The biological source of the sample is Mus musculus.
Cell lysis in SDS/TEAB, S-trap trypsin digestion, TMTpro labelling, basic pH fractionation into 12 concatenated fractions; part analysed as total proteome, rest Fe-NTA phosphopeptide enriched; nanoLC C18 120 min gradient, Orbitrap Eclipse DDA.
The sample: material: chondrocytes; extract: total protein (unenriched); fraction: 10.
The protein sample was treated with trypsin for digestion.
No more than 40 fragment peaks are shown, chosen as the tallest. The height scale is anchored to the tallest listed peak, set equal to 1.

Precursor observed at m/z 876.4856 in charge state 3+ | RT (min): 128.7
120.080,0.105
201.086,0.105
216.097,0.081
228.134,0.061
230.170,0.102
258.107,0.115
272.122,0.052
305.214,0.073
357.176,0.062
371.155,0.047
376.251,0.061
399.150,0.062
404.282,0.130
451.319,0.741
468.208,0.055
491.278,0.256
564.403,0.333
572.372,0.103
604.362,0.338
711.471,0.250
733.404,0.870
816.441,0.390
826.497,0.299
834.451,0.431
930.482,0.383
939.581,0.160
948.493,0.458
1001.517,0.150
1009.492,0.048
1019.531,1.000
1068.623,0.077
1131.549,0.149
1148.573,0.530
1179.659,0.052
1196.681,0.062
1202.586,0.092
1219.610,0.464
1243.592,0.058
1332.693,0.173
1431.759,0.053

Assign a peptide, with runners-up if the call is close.
[TMTpro]-ADLETNAEALVQEIDFLK[TMTpro] (prob. 99%)

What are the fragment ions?
451.319 y1 | 564.403 y2 | 711.471 y3 | 826.497 y4 | 939.581 y5 | 1068.623 y6 | 1196.681 y7 | 376.251 b1 | 491.278 b2 | 604.362 b3 | 733.404 b4 | 834.451 b5 | 948.493 b6 | 1019.531 b7 | 1148.573 b8 | 1219.610 b9 | 1332.693 b10 | 1431.759 b11 | 1179.659 y7-NH3 | 816.441 b5-H2O | 930.482 b6-H2O | 1001.517 b7-H2O | 1131.549 b8-NH3 | 1202.586 b9-NH3 | 201.086 internal-AE | 216.097 internal-TN | 228.134 internal-VQ | 258.107 internal-QE | 272.122 internal-AEA | 357.176 internal-VQE | 120.080 imm(F) | 305.214 tag ion

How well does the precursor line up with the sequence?
Calculation gives m/z 876.4856, hence an error of 0.0 ppm.

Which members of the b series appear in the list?
b1, b2, b3, b4, b5, b6, b7, b8, b9, b10 and b11.

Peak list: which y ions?
y1, y2, y3, y4, y5, y6 and y7.

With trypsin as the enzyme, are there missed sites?
Missed sites: 0.